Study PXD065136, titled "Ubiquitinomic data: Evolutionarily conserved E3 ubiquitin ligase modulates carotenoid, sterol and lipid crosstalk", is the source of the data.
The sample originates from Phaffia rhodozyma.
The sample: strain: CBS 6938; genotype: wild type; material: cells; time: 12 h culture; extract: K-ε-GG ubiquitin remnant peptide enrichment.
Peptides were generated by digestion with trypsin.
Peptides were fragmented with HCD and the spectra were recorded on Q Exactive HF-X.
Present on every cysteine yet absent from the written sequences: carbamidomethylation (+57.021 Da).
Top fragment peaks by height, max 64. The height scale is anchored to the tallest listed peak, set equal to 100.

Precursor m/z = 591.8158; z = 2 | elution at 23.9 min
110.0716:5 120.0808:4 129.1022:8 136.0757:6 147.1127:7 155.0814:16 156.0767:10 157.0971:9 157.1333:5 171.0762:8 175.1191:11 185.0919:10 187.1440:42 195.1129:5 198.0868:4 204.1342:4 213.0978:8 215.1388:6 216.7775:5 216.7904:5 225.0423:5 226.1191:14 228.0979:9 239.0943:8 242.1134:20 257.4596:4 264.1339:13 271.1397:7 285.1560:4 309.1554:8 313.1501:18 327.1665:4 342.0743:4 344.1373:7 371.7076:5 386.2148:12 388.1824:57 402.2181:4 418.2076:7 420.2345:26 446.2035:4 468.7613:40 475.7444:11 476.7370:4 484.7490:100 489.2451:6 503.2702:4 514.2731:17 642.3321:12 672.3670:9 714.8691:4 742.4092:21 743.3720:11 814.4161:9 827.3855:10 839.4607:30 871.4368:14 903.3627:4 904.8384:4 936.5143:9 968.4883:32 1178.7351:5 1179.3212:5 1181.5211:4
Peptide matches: {"TIPGATQGAPNR": "very high"}
Chemical formula: C49H83N17O17
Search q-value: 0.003
Cleavage: one end was not made by the enzyme
Residues the ladder does not order: T1-I2, G8-A9, P10-N11
Fragment ions:
y1 175.1191
a2 187.1440
b2 215.1388
internal PGA 226.1191
internal PGAT 327.1665
y3 386.2148
y10-H2O++ 475.7444
y10++ 484.7490
y5 514.2731
y6 642.3321
y7 743.3720
y8 814.4161
y9 871.4368
y10 968.4883